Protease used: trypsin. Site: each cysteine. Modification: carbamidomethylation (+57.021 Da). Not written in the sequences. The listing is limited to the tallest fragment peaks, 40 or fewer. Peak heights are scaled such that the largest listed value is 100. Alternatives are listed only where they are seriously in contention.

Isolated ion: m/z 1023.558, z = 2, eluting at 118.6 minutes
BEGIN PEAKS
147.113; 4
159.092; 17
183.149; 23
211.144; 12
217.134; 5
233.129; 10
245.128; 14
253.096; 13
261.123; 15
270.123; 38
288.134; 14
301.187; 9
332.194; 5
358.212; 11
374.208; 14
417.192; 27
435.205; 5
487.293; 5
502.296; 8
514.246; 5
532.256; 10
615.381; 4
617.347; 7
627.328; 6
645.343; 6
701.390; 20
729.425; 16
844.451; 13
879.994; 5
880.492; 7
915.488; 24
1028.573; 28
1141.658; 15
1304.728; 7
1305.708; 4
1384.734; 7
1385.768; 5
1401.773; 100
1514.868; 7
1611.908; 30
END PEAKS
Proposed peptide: WTFPIPYILADNLGLNAK
ID confidence: confident
Modifications: none
Cleavages seen: 14 of 17
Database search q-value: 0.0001
Protein: Meprin A subunit alpha (MEP1A, Q16819)
Residues: 75-92
Organism: Homo sapiens
Order not shown by the fragments: W1-T2, G14-L15, N16-A17
Ion assignments: 147.113: y1 | 159.092: imm. W | 183.149: internal-PI-CO | 211.144: internal-PI | 217.134: internal-FP-CO | 233.129: internal-PY-CO | 245.128: internal-FP | 261.123: internal-PY | 270.123: b2-H2O | 288.134: b2 | 332.194: y3 | 358.212: internal-FPI | 374.208: internal-IPY | 417.192: b3-H2O | 435.205: b3 | 487.293: internal-IPYI | 502.296: y5 | 514.246: b4-H2O | 532.256: b4 | 615.381: y6 | 617.347: a5 | 627.328: b5-H2O | 645.343: b5 | 701.390: y13++ | 729.425: y7 | 844.451: y8 | 879.994: y16++ | 880.492: y16++ M+1 | 915.488: y9 | 1028.573: y10 | 1141.658: y11 | 1304.728: y12 | 1384.734: y13-NH3 | 1401.773: y13 | 1514.868: y14 | 1611.908: y15